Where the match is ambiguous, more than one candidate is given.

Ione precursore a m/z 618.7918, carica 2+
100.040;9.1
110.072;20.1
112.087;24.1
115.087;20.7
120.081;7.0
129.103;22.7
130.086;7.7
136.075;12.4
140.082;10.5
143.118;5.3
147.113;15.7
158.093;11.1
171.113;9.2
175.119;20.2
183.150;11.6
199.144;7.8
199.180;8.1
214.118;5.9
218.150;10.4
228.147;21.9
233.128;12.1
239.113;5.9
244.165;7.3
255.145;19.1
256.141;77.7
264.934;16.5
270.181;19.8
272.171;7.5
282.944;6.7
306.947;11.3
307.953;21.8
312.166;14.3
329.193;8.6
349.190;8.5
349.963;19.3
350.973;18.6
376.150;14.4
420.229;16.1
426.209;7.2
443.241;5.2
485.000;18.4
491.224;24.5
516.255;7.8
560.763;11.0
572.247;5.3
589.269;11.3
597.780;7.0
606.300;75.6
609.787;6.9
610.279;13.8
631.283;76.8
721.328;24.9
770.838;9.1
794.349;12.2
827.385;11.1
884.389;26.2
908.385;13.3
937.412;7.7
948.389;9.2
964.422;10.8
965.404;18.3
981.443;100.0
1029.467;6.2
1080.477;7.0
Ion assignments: 175.119 y1, 272.171 y2, 329.193 y3, 443.241 y4, 606.300 y5, 721.328 y6, 884.389 y7, 981.443 y8, 491.224 y8^2, 100.040 b1, 256.141 b2, 516.255 b4, 631.283 b5, 794.349 b6, 908.385 b7, 965.404 b8, 158.093 y1-17, 255.145 y2-17, 312.166 y3-17, 426.209 y4-17, 589.269 y5-17, 964.422 y8-17, 560.763 y9-17^2, 239.113 b2-17, 948.389 b8-17, 228.147 a2, 937.412 a8, 609.787 precursor-18^2, 610.279 precursor-17^2, 376.150 int. PYD, 112.087 imm. R-17, 136.075 imm. Y
What it could be:
- (ac)-GRPYDYNGPR [99%]
Monoisotopic mass: 1235.5683 Da | Precursor error: +0.6 ppm | Share of listed intensity explained: 65% | Bond coverage: 9 of 9 | From protein: Protein disulfide-isomerase A4 (PDIA4, P13667) | Taxon: Homo sapiens | Order not shown by the fragments: none

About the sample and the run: Sample organism: Homo sapiens. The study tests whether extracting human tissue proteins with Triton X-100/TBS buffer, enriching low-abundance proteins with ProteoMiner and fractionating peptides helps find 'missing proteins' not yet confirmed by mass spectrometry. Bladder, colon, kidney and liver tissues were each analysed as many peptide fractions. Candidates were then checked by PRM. Recorded for this sample: material: liver tissue; method: LC-MS/MS, Q Exactive HF. Protein cleavage by trypsin. The method of fragmentation was HCD.